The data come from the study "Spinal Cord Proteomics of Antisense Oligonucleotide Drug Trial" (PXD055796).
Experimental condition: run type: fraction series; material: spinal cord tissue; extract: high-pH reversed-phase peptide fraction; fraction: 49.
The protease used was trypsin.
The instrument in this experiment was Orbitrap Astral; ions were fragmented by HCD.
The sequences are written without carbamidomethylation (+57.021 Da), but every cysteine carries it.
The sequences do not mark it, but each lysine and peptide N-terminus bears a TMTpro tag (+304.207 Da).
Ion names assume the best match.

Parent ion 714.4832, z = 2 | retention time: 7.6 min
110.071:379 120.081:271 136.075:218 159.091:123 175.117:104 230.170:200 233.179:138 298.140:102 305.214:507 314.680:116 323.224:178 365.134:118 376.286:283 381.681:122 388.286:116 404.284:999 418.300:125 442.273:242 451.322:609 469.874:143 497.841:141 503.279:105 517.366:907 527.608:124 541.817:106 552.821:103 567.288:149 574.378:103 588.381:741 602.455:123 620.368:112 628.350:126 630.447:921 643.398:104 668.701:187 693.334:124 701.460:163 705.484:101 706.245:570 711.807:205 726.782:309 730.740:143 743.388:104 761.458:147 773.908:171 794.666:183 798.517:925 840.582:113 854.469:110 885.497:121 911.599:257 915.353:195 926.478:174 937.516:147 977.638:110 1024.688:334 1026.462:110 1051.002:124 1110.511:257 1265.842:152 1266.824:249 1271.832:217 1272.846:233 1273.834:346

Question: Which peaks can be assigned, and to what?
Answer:
451.322 y1 +K
588.381 y2 +H
701.460 y3 +L
798.517 y4 +P
911.599 y5 +L
1024.688 y6 +L
404.284 b1 +V
517.366 b2 +L
630.447 b3 +L
840.582 b5 +PL
977.638 b6 +H
376.286 a1
602.455 a3
705.484 precursor-18(2+)
110.071 imm. H
305.214 tag ion

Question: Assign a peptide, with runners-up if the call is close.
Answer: VLLPLHK
Reliability: secure